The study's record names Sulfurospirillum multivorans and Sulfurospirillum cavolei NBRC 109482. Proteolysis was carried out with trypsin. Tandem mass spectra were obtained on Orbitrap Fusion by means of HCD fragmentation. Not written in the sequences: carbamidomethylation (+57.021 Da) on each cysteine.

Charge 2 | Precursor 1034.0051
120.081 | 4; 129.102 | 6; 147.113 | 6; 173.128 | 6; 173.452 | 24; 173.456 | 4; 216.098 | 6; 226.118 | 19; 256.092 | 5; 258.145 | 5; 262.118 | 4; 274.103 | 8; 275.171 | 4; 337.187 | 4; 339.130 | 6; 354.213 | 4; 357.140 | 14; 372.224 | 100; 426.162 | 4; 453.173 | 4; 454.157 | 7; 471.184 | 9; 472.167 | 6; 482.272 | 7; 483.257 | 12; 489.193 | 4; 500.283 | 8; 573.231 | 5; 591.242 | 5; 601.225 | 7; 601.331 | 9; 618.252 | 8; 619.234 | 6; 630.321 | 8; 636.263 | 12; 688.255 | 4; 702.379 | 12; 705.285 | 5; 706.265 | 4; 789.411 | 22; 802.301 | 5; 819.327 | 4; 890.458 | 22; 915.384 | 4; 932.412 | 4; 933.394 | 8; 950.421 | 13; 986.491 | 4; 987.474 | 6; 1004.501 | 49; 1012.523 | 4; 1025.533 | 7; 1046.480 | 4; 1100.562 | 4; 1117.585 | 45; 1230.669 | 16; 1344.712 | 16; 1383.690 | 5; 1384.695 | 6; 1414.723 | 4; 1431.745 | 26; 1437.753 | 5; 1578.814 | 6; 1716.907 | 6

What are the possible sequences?
* DGTTNFSNLLNTSTTQPQK (0.99)

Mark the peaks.
120.081,imm F
129.102,y1-H2O
147.113,y1
216.098,TN internal
226.118,QP internal
256.092,b3-H2O
258.145,y2-NH3
262.118,NF internal
274.103,b3
275.171,y2
354.213,y3-H2O
357.140,b4-H2O
372.224,y3
471.184,b5-H2O
472.167,b5-NH3
482.272,y4-H2O
483.257,y4-NH3
489.193,b5
500.283,y4
601.331,y5
618.252,b6-H2O
619.234,b6-NH3
636.263,b6
702.379,y6
705.285,b7-H2O
706.265,b7-NH3
789.411,y7
819.327,b8-H2O
890.458,y8
932.412,b9-H2O
933.394,b9-NH3
950.421,b9
986.491,y9-H2O
987.474,y9-NH3
1004.501,y9
1046.480,b10-NH3
1100.562,y10-NH3
1117.585,y10
1230.669,y11
1344.712,y12
1414.723,y13-NH3
1431.745,y13
1578.814,y14

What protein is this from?
DUF748 domain-containing protein (SMUL_0243, A0AA86AIY0, Sulfurospirillum multivorans), residues 538 to 556.

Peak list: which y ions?
y1, y2, y3, y4, y5, y6, y7, y8, y9, y10, y11, y12, y13 and y14.

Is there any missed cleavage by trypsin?
Count: 0.